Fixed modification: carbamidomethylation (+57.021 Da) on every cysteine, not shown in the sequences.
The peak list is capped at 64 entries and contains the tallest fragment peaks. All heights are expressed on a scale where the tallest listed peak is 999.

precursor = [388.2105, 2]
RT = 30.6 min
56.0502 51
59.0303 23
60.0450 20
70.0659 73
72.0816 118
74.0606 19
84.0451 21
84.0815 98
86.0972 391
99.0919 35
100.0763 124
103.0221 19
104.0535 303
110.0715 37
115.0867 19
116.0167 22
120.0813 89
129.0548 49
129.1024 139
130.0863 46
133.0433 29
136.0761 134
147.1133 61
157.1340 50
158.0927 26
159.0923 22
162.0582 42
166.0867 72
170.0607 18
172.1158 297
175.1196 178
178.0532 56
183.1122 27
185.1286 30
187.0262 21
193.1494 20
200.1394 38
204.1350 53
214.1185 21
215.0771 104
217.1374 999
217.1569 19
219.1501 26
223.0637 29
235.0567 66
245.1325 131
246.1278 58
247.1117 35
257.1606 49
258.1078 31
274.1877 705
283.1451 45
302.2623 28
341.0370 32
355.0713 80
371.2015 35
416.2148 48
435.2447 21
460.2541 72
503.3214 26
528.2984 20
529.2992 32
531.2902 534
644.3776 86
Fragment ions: 175.12 -> y1+ +R; 274.19 -> y2+ +V; 460.25 -> y4+ +AD; 531.29 -> y5+ +A; 644.38 -> y6+ +I; 245.13 -> b2+ +MI; 158.09 -> y1-NH3+; 257.16 -> y2-NH3+; 371.20 -> y3-H2O+; 217.14 -> a2+; 157.13 -> internal IA-CO; 185.13 -> internal IA; 258.11 -> internal AAD; 72.08 -> Imm-V; 86.10 -> Imm-L/I; 104.05 -> Imm-M
Proposed peptide: MIAADVR, fairly high
PTMs: none
Bond coverage: 5 of 6
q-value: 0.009
Protein: CBS domain-containing protein (Esi_0327_0031, D7FXG6)
Observed mass: 774.406 Da
Residues whose order the peaks leave open: A4-D5

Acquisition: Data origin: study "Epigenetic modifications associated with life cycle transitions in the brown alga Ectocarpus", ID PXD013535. The biological material was derived from Ectocarpus siliculosus. Sample details: strain: Ec32; material: histones from isolated nuclei; extract: acid-extracted histones, SDS-PAGE gel band, protease digest. Protein digestion was performed with trypsin. The instrument in this experiment was Q Exactive HF-X; ions were fragmented by HCD.